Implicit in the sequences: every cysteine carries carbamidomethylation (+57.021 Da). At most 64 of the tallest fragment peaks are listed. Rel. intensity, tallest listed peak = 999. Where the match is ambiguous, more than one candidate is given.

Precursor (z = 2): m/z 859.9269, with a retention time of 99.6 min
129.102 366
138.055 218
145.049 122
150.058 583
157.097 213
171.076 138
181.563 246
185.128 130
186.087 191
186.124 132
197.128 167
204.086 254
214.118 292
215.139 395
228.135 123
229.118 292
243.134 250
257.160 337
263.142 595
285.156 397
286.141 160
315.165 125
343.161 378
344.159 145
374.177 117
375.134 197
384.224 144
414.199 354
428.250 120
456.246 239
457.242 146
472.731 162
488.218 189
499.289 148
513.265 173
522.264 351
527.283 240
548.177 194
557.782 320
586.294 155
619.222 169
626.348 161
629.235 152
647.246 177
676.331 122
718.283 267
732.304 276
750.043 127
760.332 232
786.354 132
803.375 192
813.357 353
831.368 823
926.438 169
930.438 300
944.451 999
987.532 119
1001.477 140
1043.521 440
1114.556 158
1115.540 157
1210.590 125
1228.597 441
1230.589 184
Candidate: IASGQCDVIVAGGVELM
Match confidence: 0.99
Modified residues: only the fixed ones
Formula: C72H123N19O25S2
Precursor error: +0.8 ppm
Source protein: Trifunctional enzyme subunit beta, mitochondrial (HADHB, P55084)
Residues: 152-168
Protein's organism: Homo sapiens
Neutral mass: 1717.839 Da
Termini: one end was not made by the enzyme
What each peak is:
944.451 b9
831.368 b8
263.142 y2
150.058 y1
1228.597 b13
1043.521 b10
285.156 VAGG internal
343.161 GGVE internal
813.357 b8-H2O
214.118 GGV internal
732.304 b7
375.134 CDV internal
803.375 a8
186.087 AGG internal
488.218 CDVI internal
926.438 b9-H2O
286.141 GVE internal
1114.556 b11
457.242 b5
344.159 ASGQ internal
185.128 b2
1210.590 b13-H2O
228.135 VAG internal
676.331 y7
374.177 y3-H2O

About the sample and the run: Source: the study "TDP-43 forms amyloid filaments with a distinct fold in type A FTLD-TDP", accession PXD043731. Organism: Homo sapiens. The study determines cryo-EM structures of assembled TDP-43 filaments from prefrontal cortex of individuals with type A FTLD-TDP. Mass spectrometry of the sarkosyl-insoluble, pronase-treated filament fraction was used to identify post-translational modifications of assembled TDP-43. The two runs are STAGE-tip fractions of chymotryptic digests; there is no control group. The proteins were cleaved with chymotrypsin. Which instrument and fragmentation? Orbitrap Eclipse and HCD.